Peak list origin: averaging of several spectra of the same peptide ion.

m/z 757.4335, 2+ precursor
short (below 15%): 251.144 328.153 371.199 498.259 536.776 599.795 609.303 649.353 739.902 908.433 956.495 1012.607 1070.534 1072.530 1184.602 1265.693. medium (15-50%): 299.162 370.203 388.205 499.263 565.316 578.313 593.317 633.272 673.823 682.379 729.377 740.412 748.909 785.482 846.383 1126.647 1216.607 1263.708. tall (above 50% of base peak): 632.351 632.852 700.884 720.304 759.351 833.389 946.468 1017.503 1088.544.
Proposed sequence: IHHNNLINNILAK, probability 0.99
Matched intensity: 35%
Order not shown by the fragments: N5-L6, I7-N8, I10-K13
Explained peaks:
251.144: b2
370.203: b3-H2O
388.205: b3
632.351: y11^2
632.852: y11^2 M+1
700.884: y12^2
729.377: b6
748.909: precursor-NH3^2
785.482: y7
956.495: b8
1012.607: y9
1070.534: b9
1126.647: y10
1263.708: y11

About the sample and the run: Organism(s): Zea mays. How were the ions fragmented? By CID.